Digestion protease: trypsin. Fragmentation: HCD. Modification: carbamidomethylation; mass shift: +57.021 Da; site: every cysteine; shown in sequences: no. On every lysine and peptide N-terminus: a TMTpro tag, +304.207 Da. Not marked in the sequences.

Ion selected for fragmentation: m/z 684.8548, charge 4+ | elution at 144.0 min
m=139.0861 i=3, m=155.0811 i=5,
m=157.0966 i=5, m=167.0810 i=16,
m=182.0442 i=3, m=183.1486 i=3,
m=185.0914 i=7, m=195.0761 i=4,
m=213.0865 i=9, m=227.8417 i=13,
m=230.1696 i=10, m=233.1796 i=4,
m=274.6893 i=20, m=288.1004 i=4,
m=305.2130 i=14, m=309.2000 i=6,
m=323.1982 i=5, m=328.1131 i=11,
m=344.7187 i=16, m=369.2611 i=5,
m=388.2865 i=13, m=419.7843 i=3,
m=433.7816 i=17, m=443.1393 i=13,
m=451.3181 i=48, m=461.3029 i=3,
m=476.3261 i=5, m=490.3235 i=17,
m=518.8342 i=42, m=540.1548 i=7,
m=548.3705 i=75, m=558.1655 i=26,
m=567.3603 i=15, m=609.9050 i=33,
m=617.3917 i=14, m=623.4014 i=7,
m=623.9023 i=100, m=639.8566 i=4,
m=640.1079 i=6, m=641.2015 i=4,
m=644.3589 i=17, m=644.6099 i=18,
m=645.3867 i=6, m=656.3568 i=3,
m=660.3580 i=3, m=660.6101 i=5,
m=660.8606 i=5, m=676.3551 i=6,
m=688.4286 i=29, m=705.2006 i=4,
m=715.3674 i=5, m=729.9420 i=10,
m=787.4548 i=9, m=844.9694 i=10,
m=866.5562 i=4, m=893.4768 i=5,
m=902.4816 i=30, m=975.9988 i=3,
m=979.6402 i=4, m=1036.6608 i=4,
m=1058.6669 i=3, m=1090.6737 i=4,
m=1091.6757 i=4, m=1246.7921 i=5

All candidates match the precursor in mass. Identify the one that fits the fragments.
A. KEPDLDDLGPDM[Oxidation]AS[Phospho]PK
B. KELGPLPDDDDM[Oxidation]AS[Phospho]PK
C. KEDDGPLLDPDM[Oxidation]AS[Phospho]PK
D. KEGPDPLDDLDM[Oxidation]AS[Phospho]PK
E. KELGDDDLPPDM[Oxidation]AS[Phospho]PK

Option B, KELGPLPDDDDM[Oxidation]AS[Phospho]PK. In terms of matched b and y ions, the counts are 10 for A, 19 for B, 10 for C, 10 for D and 14 for E.

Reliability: very strong, 99%
Ions assigned:
b6^2+	623.9023
y2	548.3705
y1	451.3181
b4^2+	518.8342
b11^2+	902.4816
y4-H3PO4	688.4286
int PDDDD	558.1655
y2^2+	274.6893
b3^2+	490.3235
b2^2+	433.7816
y4-H3PO4^2+	344.7187
b5^2+	567.3603
whole tag	305.2130
y3-H3PO4	617.3917
int PDDD	443.1393
int PDD	328.1131
b8^2+	729.9420
b10^2+	844.9694
int PD	213.0865
b9^2+	787.4548
int PD-CO	185.0914
y3-H3PO4^2+	309.2000
int GP	155.0811
precursor-H3PO4^4+ iso2	660.8606
b11-H2O^2+	893.4768
b1^2+	369.2611
b6	1246.7921
precursor-H3PO4^4+ iso1	660.6101
y3	715.3674
int PDDDDM[Oxidation]	705.2006
b4	1036.6608
b2	866.5562
b3	979.6402
precursor-H3PO4^4+	660.3580
b12^2+	975.9988